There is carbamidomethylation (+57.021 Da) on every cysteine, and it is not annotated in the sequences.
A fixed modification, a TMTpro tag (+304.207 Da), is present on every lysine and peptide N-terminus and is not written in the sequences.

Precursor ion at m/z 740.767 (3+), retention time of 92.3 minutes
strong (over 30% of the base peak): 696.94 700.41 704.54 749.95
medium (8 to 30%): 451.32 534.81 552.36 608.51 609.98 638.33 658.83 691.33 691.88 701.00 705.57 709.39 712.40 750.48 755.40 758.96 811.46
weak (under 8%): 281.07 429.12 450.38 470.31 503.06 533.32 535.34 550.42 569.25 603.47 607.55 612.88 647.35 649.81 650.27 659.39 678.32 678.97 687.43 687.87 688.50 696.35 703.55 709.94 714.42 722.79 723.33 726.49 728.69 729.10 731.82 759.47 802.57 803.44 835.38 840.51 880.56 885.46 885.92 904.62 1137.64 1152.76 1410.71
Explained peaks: y4 (704.54) | b10-H2O++ (700.41) | b11-H2O++ (749.95) | y4 iso1 (705.57) | b8++ (608.51) | y1 (451.32) | b11++ (758.96) | b9++ (658.83) | b7++ (534.81) | b10++ (709.39) | y5 (803.44) | b5 (802.57) | b14++ (885.46) | y6 (904.62) | y3 (607.55) | y4-NH3 (687.43) | b6++ (470.31) | y8 (1152.76) | y2 (550.42)
Peptide candidates: {"IDGVLHEFTTVPGVK": "98%"}
Mods: only the fixed ones
Molecular formula: C90[13C]14H168N20[15N]4O28
Share of listed intensity explained: 47%
From protein: DNA-directed RNA polymerase subunit alpha (rpoA, A0A291QDG2)
Residues: 56-70

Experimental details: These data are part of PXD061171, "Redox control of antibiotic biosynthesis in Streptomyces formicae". Organism of origin: Streptomyces formicae. Conditions of this sample: material: whole-cell biomass; medium: SFM agar; time: 5 days growth. Proteins were proteolysed with trypsin. Data were collected with CID fragmentation on Orbitrap Eclipse. The fragment scans are low resolution (about ±0.5 m/z).